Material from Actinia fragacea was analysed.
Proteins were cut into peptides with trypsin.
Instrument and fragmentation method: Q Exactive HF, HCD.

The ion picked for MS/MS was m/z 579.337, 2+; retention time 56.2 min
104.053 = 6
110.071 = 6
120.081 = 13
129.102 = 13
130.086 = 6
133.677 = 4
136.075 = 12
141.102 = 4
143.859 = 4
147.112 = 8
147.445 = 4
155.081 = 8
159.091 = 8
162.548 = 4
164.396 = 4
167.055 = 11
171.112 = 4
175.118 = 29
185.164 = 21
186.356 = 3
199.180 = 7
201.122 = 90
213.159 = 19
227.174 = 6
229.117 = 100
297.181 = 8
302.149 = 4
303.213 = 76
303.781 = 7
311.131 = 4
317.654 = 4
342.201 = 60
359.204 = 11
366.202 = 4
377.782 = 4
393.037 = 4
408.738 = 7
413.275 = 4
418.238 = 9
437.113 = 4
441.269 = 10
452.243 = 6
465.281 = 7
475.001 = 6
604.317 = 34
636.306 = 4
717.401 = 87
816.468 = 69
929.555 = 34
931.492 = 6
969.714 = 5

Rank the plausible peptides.
DLLVLWDKR 99%

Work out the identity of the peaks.
229.12 → b2
201.12 → a2
717.40 → y5
303.21 → y2
816.47 → y6
342.20 → b3
929.56 → y7
604.32 → y4
175.12 → y1
185.16 → internal LV-CO
213.16 → internal LV
359.20 → y5^2+
441.27 → b4
418.24 → y3
159.09 → W immonium
199.18 → internal LL-CO
408.74 → y6^2+
465.28 → y7^2+
227.17 → internal LL
413.28 → a4

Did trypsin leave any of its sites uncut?
1 (after K8).

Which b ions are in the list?
b2, b3 and b4.

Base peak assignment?
The annotation at m/z 229.117 is b2, which stands for the first 2 residues (DL), charge 1+.

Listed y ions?
y1, y2, y3, y4, y5, y6 and y7.